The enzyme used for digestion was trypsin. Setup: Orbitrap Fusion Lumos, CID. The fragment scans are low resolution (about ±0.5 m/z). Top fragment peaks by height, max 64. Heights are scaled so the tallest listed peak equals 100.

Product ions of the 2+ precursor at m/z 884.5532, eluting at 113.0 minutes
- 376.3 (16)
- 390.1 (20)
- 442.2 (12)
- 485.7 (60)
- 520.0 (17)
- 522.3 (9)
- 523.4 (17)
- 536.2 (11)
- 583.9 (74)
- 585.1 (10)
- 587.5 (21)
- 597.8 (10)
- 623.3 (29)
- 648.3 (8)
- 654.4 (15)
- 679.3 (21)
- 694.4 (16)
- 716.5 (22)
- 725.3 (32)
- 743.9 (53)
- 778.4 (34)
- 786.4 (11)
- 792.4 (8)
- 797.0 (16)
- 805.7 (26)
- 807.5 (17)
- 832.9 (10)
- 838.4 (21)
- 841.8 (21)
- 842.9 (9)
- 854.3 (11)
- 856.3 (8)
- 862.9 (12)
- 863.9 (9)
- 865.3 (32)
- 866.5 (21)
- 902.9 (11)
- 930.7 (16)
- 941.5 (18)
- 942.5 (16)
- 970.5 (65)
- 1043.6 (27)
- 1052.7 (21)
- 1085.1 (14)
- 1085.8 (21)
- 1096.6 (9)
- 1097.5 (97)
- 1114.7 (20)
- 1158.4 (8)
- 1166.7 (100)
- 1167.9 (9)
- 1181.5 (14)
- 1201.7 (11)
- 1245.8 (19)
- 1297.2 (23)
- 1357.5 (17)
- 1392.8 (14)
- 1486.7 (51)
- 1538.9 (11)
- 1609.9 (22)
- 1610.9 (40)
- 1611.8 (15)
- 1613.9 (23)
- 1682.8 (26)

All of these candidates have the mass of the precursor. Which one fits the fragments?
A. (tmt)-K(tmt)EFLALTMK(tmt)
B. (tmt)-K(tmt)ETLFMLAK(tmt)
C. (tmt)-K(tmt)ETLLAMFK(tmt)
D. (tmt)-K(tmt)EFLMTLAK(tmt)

Candidate C. Ion matches (b and y): 8 for A, 8 for B, 16 for C and 8 for D.

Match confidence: secure, 99%
Ions assigned: 376.3 is y1+, 523.4 is y2+, 654.4 is y3+, 725.3 is y4+, 838.4 is y5+, 1052.7 is y7+, 1181.5 is y8+, 587.5 is b1+, 716.5 is b2+, 930.7 is b4+, 1043.6 is b5+, 522.3 is b5++, 1114.7 is b6+, 1245.8 is b7+, 623.3 is b7++, 1392.8 is b8+